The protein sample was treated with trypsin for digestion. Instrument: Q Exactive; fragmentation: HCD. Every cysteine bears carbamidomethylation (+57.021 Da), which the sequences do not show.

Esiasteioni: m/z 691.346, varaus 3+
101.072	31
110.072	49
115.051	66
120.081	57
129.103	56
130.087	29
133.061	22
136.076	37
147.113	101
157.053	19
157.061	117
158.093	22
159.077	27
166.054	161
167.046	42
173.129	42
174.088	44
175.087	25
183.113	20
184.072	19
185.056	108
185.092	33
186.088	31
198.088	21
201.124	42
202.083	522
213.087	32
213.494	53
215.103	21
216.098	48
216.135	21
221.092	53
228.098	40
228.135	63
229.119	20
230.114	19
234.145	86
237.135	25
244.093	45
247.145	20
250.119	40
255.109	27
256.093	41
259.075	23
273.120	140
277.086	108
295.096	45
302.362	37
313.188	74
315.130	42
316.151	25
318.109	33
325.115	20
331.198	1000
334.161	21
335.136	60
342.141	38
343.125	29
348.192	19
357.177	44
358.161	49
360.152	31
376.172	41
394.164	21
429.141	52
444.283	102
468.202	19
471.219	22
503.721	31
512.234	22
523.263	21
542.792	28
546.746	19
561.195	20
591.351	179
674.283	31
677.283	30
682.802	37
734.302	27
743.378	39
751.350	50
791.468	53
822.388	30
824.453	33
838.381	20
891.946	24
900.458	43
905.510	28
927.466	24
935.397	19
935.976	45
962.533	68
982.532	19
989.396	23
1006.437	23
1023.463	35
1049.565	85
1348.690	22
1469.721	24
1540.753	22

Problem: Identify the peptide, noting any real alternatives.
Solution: SNASQVHNNASGNTVFIPSK
ID confidence: secure
Other possibilities: n/a

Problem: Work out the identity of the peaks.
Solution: 147.113 (y1); 234.145 (y2); 331.198 (y3); 444.283 (y4); 591.351 (y5); 791.468 (y7); 905.510 (y8); 962.533 (y9); 1049.565 (y10); 1348.690 (y13); 743.378 (y14^2); 900.458 (y17^2); 935.976 (y18^2); 202.083 (b2); 273.120 (b3); 360.152 (b4); 838.381 (b8); 1023.463 (b10); 512.234 (b10^2); 129.103 (y1-H2O); 130.087 (y1-NH3); 216.135 (y2-H2O); 313.188 (y3-H2O); 891.946 (y17-NH3^2); 927.466 (y18-NH3^2); 184.072 (b2-H2O); 185.056 (b2-NH3); 255.109 (b3-H2O); 256.093 (b3-NH3); 342.141 (b4-H2O); 343.125 (b4-NH3); 935.397 (b9-NH3); 468.202 (b9-NH3^2); 1006.437 (b10-NH3); 503.721 (b10-NH3^2); 546.746 (b11-H2O^2); 682.802 (b14-H2O^2); 174.088 (a2); 158.093 (internal-NA-CO); 159.077 (internal-AS); 173.129 (internal-TV-CO); 183.113 (internal-TV-H2O); 185.092 (internal-PS); 186.088 (internal-NA); 198.088 (internal-SQ-H2O); 201.124 (internal-TV); 216.098 (internal-SQ); 228.135 (internal-QV); 237.135 (internal-VH); 247.145 (internal-VF); 348.192 (internal-TVF); 101.072 (imm Q); 110.072 (imm H); 120.081 (imm F)

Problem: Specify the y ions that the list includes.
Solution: y1, y2, y3, y4, y5, y7, y8, y9, y10, y13, y14, y17 and y18.

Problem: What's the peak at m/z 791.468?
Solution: m/z 791.468 is assigned as y7, that is, the last 7 residues (TVFIPSK), charge 1+.

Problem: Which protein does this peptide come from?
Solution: TolC family outer membrane protein (JBK99_12875, A0A378KD96), residues 278 to 297 (not unique: other genes encoding it, 3).